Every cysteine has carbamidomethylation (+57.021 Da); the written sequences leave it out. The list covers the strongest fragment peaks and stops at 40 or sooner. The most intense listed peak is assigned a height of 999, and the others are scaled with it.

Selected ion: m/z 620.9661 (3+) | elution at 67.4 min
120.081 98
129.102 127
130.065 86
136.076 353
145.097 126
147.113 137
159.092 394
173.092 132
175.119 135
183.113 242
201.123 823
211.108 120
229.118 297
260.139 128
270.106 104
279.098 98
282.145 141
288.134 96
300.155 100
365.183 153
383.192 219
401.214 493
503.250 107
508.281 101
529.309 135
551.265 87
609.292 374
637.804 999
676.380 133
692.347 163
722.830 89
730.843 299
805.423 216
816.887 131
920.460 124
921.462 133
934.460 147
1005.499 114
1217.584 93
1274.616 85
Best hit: EVATWGPDAEEFKPER
Conf.: confident, 99%
Bond coverage: 11 of 15
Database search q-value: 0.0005
Stretches of unproven order: E1-V2, T4-W5, P7-D8, P14-E15
Matched peaks:
y1: 175.12
y3: 401.21
y4: 529.31
y5: 676.38
y6: 805.42
y7: 934.46
y8: 1005.50
y8^2: 503.25
y10: 1217.58
y10^2: 609.29
y11^2: 637.80
y14^2: 816.89
b2: 229.12
b3: 300.16
b13^2: 730.84
b2-H2O: 211.11
b3-H2O: 282.15
b4-H2O: 383.19
a2: 201.12
int AT-CO: 145.10
int AT: 173.09
int TW-CO: 260.14
int GPD: 270.11
int TW: 288.13
imm F: 120.08
imm W: 159.09

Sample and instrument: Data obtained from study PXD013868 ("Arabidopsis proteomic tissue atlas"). Source species: Arabidopsis thaliana. The sample: strain: Columbia-0; genotype: wild type. Protein cleavage by trypsin. Mass spectrometer Q Exactive HF, fragmentation HCD.